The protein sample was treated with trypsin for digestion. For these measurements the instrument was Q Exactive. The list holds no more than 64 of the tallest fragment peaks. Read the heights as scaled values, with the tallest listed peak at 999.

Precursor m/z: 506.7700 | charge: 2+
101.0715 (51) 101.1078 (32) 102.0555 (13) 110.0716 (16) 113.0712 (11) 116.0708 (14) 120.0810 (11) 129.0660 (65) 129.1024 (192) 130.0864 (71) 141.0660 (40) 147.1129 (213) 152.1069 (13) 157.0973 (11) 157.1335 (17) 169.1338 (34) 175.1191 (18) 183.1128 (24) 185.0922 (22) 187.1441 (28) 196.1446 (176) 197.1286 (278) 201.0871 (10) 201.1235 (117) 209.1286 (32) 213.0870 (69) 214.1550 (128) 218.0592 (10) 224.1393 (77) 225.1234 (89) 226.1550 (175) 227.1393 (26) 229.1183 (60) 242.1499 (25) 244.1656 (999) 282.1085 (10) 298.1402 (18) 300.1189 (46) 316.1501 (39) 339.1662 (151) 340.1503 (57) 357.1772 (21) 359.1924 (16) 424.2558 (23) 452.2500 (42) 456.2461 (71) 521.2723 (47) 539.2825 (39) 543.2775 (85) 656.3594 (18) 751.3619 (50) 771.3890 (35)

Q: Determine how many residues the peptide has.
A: Its length is 9 residues.

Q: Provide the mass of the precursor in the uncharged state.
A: 1011.525 Da, found by subtracting 1.00728 from the m/z and multiplying the difference by 2.

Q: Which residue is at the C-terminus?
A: Lysine, K.

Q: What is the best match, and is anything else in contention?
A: QLDLSPDPK (prob. 99%)

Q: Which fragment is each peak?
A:
244.1656	y2
147.1129	y1
129.1024	y1-H2O
226.1550	y2-H2O
339.1662	b3-H2O
214.1550	a2
201.1235	internal LS
225.1234	b2-NH3
543.2775	y5
224.1393	b2-H2O
130.0864	y1-NH3
456.2461	y4
213.0870	internal PD
229.1183	internal LD
340.1503	b3-NH3
101.0715	a1
751.3619	b7-H2O
300.1189	internal SPD
452.2500	b4-H2O
316.1501	internal DLS
539.2825	b5-H2O
771.3890	y7
101.1078	Imm-K
227.1393	y2-NH3
242.1499	b2
183.1128	internal LS-H2O
185.0922	internal SP
357.1772	b3
298.1402	internal DLS-H2O
656.3594	y6
359.1924	y3
157.0973	internal SP-CO
282.1085	internal SPD-H2O

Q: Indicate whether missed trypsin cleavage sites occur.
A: Zero missed sites.